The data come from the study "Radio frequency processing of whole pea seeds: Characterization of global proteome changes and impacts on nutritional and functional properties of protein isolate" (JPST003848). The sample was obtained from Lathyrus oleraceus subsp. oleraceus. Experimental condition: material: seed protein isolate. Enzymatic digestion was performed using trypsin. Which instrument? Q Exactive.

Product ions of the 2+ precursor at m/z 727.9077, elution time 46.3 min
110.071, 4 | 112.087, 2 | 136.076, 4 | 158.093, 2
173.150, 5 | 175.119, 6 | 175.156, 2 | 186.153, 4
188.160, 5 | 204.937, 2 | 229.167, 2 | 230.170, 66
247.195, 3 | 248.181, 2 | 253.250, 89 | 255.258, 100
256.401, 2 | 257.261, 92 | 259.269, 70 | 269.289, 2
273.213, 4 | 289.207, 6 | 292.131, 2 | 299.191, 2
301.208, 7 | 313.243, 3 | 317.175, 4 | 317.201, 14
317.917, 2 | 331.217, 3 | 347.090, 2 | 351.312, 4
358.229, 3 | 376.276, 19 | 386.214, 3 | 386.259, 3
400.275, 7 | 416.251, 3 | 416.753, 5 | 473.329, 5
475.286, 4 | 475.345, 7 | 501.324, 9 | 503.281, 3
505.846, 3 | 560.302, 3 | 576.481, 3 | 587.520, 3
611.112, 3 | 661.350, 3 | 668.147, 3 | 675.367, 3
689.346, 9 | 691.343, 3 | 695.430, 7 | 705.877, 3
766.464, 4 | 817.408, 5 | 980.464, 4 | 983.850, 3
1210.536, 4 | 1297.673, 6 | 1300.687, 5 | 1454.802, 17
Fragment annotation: 376.276 is y(1) +K(+229.16) | 475.345 is y(2) +V | 695.430 is y(4) +GY | 766.464 is y(5) +A | 317.201 is b(1) +(+229.16)-S | 503.281 is b(2) +W | 560.302 is b(3) +G | 689.346 is b(4) +E | 817.408 is b(6) +AG | 980.464 is b(7) +Y | 289.207 is a(1) | 475.286 is a(2) | 661.350 is a(4) | 1454.802 is parent | 136.076 is Y immonium | 230.170 is cleaved tag
Best hit: (+229.16)-SWGEAGYVK(+229.16)
Estimated confidence: 90%
Also possible: none found
Monoisotopic mass: 1453.7971 Da; Mass error: +2.6 ppm; Protein match: Cysteine protease rd21b (KIW84_051436, A0A9D4WK53); Position in protein: 327-335; Precursor neutral mass: 1453.801 Da